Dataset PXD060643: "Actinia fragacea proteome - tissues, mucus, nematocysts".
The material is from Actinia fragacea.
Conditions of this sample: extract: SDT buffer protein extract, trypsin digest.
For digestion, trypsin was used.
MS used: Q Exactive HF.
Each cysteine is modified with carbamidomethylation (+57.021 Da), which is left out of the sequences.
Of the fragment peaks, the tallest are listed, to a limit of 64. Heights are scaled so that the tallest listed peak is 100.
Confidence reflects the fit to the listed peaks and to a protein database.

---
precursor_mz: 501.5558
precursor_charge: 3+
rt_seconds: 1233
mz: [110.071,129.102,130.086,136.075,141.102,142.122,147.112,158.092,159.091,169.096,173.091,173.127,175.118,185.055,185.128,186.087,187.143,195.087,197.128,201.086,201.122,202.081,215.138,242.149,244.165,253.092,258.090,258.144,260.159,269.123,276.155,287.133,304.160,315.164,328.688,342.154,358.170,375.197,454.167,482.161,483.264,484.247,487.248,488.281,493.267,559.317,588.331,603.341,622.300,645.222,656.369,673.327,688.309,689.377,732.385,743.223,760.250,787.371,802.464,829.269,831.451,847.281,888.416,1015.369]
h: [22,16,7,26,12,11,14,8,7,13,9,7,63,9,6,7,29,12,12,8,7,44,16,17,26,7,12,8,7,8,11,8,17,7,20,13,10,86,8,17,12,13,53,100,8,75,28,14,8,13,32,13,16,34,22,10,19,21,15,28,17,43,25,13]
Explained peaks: y(1) +R = 175.118, y(2) +E = 304.160, y(3) +A = 375.197, y(4) +I = 488.281, y(5) +A = 559.317, y(6) +P = 656.369, y(6)²⁺ = 328.688, b(4) = 482.161, b(5) +Y = 645.222, b(6) +D = 760.250, b(7) +S = 847.281, b(9) +PA = 1015.369, y(1)-NH3 = 158.092, y(2)-NH3 = 287.133, y(3)-NH3 = 358.170, b(6)-NH3 = 743.223, b(7)-H2O = 829.269, a(2) = 202.081, a(4) = 454.167, int(PA-CO) = 141.102, int(PA) = 169.096, int(AE-CO) = 173.091, int(AI) = 185.128, int(AE) = 201.086, int(DH) = 253.092, imm. H = 110.071, imm. Y = 136.075
Rank 1: NDDHYDSPAIAER - secure
PTMs: none
Monoisotopic mass: 1501.6433 Da
Error: +1.5 ppm
Bonds covered: 9 of 12
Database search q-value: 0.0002
Protein: Spectrin alpha chain, non-erythrocytic 1-like (LOC116308157, A0A6P8J9G7)
Protein positions: 1459-1471
Observed mass: 1501.646 Da
Termini: one end was not made by the enzyme
Residues whose order the peaks leave open: N1-H4